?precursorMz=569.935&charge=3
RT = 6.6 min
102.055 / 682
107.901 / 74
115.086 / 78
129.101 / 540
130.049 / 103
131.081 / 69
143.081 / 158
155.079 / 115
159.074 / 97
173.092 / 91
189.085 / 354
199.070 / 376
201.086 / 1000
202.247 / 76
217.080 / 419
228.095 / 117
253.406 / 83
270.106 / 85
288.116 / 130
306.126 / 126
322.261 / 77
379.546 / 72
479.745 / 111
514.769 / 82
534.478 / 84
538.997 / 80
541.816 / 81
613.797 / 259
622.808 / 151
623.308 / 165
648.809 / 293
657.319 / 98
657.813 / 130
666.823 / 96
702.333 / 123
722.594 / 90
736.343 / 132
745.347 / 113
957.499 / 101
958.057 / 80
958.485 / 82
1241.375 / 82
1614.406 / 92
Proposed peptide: KADKKDEAAAESSASEA
Match probability: 0.90
Mods: none
Theoretical neutral mass: 1706.7959 Da
From protein: Small ribosomal subunit protein bS16 (rpsP, O69879)
Location: 123-139
Observed mass: 1706.783 Da
Order taken from the database: K1-A9, E11-S12, S13-A14, E16-A17
Annotated peaks: y3 at 306.126 | b9 at 957.499 | b10(2+) at 514.769 | b12(2+) at 622.808 | b15(2+) at 745.347 | y2-18 at 201.086 | y3-18 at 288.116 | b12-18(2+) at 613.797 | b13-18(2+) at 657.319 | b13-17(2+) at 657.813 | b15-18(2+) at 736.343 | imm E at 102.055 | b12(2+) iso1 at 623.308

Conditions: In terms of species, the sample is from Streptomyces coelicolor A3(2). Sample conditions: strain: A3(2); material: 70S ribosome fraction; genotype: wblC deletion mutant; treatment: tetracycline; dose: 0.25 µg/ml; time: 2 h. Proteins were cut into peptides with trypsin. MS instrument: Q Exactive | fragmentation: HCD.